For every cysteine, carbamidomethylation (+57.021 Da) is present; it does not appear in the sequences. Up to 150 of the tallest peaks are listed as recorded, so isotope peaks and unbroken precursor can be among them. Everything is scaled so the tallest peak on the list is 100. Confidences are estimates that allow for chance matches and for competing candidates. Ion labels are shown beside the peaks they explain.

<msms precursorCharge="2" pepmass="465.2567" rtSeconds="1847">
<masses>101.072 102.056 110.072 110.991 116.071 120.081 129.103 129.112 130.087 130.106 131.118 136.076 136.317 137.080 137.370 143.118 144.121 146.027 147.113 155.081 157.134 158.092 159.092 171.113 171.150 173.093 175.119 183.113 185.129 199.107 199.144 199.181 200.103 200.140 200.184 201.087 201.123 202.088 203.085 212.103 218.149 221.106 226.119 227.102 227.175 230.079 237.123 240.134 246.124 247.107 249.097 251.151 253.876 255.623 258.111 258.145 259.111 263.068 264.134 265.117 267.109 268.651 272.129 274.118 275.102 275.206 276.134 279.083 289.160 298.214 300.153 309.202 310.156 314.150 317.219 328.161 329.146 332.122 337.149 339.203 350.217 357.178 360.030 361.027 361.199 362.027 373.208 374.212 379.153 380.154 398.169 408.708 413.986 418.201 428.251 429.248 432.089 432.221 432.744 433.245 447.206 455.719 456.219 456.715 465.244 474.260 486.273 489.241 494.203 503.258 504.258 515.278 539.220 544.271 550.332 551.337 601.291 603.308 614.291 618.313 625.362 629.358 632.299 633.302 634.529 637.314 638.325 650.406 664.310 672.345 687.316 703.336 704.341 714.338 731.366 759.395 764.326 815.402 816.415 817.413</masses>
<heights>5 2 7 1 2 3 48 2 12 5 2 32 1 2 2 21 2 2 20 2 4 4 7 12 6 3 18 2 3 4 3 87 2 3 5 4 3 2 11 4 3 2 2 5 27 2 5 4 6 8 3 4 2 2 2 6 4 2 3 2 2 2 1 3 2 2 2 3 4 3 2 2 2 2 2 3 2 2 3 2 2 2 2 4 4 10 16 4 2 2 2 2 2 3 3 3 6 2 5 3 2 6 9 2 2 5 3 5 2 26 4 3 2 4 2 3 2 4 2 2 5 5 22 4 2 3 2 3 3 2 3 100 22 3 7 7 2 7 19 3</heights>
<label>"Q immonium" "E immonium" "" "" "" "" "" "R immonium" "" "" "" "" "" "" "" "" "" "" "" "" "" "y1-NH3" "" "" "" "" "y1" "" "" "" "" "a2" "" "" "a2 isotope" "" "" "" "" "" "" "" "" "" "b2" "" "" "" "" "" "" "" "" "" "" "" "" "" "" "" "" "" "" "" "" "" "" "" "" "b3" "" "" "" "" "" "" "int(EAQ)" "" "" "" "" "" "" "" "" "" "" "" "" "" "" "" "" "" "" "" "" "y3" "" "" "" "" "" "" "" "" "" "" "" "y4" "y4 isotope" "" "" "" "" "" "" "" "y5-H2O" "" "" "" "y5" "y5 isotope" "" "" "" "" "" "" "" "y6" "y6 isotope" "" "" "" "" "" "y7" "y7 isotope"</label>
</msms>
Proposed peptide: LLAEAQER (0.99)
Modified residues: none | Elemental formula: C39H68N12O14 | Calculated monoisotopic mass: 928.4978 Da | Protein: E3 ubiquitin-protein ligase TRIM41 (Trim41, Q5NCC3) | Protein's organism: Mus musculus | Order not shown by the fragments: Q6-E7

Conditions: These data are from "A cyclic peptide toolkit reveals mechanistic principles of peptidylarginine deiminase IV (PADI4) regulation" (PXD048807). The sample comes from Mus musculus. The sample: strain: E14 mouse embryonic stem cells; material: cell lysate; genotype: stable expression of human PADI4; extract: cyclic peptide pull-down. The enzyme used for digestion was trypsin. Instrument and fragmentation method: Q Exactive, HCD.